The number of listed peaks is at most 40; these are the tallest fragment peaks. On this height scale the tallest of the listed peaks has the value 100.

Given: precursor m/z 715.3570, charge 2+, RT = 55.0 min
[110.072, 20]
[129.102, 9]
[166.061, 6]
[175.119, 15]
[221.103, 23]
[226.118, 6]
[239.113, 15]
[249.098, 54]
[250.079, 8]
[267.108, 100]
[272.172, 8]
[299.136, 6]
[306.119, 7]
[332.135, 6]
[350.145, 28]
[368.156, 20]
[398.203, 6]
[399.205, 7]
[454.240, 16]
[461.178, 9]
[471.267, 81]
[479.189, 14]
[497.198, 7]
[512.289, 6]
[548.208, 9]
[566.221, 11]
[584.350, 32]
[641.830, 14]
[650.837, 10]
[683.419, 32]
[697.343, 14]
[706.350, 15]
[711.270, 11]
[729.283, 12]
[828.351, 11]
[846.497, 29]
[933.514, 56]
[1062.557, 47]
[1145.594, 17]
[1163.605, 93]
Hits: {"EHTESYVIPQAR": "99%"}
Modifications: none
Theoretical neutral mass: 1428.6997 Da
Cleavages seen: 8 of 11
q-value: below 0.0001
Species: Mus musculus
Marked peaks:
  110.072 immonium H
  175.119 y(1)
  226.118 int PQ
  239.113 a(2)
  249.098 b(2)-H2O
  267.108 b(2)
  350.145 b(3)-H2O
  368.156 b(3)
  454.240 y(4)-NH3
  471.267 y(4)
  479.189 b(4)-H2O
  497.198 b(4)
  566.221 b(5)-H2O
  584.350 y(5)
  641.830 y(11)-H2O^2
  650.837 y(11)^2
  683.419 y(6)
  706.350 precursor-H2O^2
  729.283 b(6)-H2O
  828.351 b(7)-H2O
  933.514 y(8)
  1062.557 y(9)
  1145.594 y(10)-H2O
  1163.605 y(10)

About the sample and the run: Material from Mus musculus was analysed. Sample conditions: genotype: wild type; material: lung; extract: integral membrane fraction (carbonate-extracted); time: adult. Protein digestion was performed with trypsin.